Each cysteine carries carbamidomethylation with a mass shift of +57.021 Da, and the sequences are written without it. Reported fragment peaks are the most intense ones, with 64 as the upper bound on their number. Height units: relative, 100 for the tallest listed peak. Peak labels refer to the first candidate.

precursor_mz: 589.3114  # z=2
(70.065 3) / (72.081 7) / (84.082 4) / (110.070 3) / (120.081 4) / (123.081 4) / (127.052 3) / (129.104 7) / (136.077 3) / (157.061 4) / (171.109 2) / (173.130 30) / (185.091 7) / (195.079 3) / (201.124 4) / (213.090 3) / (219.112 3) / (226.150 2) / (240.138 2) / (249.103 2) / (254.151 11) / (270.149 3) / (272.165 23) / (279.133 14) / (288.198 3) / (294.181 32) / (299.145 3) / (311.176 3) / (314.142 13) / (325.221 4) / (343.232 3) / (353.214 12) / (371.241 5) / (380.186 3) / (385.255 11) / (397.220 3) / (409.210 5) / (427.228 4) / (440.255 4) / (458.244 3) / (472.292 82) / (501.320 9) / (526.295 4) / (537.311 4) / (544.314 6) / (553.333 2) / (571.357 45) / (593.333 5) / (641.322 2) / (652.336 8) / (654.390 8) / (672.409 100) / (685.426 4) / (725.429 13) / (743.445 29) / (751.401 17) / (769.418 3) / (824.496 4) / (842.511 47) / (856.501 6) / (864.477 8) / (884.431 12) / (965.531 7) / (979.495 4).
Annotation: 70.065 (imm(P)), 72.081 (imm(V)), 84.082 (imm(K-NH3)), 120.081 (imm(F)), 129.104 (y1-H2O), 185.091 (a2), 195.079 (b2-H2O), 213.090 (b2), 294.181 (y2), 314.142 (b3), 409.210 (y3), 427.228 (b4), 526.295 (b5), 537.311 (y4), 641.322 (b6), 652.336 (y5), 751.401 (y6), 769.418 (b7), 864.477 (y7), 884.431 (b8), 965.531 (y8)
Proposed peptides:
1. DPTLVDKDFK	very high, 99%
Modified residues: none; Calculated monoisotopic mass: 1176.6027 Da; Error: +4.7 ppm; Source protein: Ankyrin repeat domain-containing protein 55 (ANKRD55, Q3KP44); Position in protein: 187-196; Protein's organism: Homo sapiens; Precursor neutral mass: 1176.608 Da; Stretches of unproven order: D1-P2, F9-K10

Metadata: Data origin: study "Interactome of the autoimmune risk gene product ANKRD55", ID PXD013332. The origin of the sample is Homo sapiens. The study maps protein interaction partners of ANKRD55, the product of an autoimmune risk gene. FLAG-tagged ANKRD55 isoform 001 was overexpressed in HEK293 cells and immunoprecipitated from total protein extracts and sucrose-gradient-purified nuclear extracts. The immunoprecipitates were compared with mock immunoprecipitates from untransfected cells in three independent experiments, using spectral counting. Digest: trypsin. The peptide ions were fragmented by CID.